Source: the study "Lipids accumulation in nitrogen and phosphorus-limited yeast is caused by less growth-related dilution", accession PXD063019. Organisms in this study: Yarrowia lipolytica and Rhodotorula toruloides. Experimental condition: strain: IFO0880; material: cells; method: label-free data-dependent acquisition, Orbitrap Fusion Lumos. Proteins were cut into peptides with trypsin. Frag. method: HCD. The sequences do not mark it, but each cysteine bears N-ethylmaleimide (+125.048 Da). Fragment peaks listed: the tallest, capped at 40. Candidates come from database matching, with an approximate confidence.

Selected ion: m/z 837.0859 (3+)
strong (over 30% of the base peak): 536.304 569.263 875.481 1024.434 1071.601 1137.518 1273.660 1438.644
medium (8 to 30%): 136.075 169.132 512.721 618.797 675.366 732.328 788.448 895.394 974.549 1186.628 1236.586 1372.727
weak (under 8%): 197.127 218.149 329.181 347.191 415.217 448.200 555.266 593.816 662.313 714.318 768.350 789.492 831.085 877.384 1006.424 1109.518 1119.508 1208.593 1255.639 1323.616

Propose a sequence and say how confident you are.
EARPDYYELVSDPVSLNTIEAK
Confidence: 99%

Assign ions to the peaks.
{"Imm-Y": 136.075, "int(PV-CO)": 169.132, "int(PV)": 197.127, "y2+": 218.149, "y3-H2O+": 329.181, "y3+": 347.191, "int(LVSD)": 415.217, "b7++": 448.200, "b8++": 512.721, "y10++": 536.304, "b5+": 569.263, "y11++": 593.816, "b10++": 618.797, "b11++": 662.313, "y6+": 675.366, "b6-H2O+": 714.318, "b6+": 732.328, "b13++": 768.350, "y7+": 788.448, "p-H2O+++": 831.085, "y8+": 875.481, "b7-H2O+": 877.384, "b7+": 895.394, "y9+": 974.549, "b8-H2O+": 1006.424, "b8+": 1024.434, "y10+": 1071.601, "a9+": 1109.518, "b9-H2O+": 1119.508, "b9+": 1137.518, "y11+": 1186.628, "a10+": 1208.593, "b10+": 1236.586, "y12-H2O+": 1255.639, "y12+": 1273.660, "b11+": 1323.616, "y13+": 1372.727, "b12+": 1438.644}